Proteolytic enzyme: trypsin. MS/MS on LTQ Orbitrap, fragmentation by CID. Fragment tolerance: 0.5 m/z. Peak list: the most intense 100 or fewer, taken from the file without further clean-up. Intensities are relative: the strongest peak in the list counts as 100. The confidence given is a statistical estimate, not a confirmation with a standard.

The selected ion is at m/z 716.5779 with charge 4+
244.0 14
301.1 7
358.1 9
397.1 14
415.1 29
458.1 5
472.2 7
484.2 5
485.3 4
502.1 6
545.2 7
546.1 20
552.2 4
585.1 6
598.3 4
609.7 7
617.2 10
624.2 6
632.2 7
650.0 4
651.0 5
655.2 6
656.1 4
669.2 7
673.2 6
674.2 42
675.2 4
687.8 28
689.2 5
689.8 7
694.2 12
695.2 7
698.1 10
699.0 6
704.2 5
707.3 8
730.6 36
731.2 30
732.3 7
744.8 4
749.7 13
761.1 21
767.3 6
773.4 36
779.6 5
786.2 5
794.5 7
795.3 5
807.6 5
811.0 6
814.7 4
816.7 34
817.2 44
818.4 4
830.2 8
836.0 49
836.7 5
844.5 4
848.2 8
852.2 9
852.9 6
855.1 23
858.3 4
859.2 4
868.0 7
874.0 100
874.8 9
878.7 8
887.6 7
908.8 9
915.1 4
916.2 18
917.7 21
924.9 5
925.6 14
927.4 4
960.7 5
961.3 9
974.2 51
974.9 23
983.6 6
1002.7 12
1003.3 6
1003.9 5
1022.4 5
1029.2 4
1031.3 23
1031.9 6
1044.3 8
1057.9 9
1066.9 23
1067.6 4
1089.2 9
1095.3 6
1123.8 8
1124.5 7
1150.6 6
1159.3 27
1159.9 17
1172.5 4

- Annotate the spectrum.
  244.0 = y3 | 301.1 = y4 | 358.1 = y5 | 415.1 = y6 | 546.1 = y7 | 617.2 = y8 | 674.2 = y9 | 731.2 = y10 | 859.2 = y12 | 916.2 = y13 | 632.2 = b5 | 761.1 = b6 | 848.2 = b7 | 961.3 = b8 | 852.2 = b14++ | 917.7 = b15++ | 974.2 = b16++ | 1002.7 = b17++ | 1031.3 = b18++ | 1066.9 = b19++ | 1095.3 = b20++ | 1159.3 = b22++ | 397.1 = y6-H2O | 908.8 = b15-H2O++ | 1057.9 = b19-H2O++ | 675.2 = y9 iso1 | 732.3 = y10 iso1

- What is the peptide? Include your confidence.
  1. VQEQFESLQEELQDMLGGAGGAMGGGPGA (confidence 0.99)

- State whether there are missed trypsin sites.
  No missed sites.

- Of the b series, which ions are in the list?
  b5, b6, b7, b8, b14, b15, b16, b17, b18, b19, b20 and b22.

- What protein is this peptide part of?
  Prefoldin subunit beta (pfdB, Q9HSH0, Halobacterium salinarum), residues 97 to 125.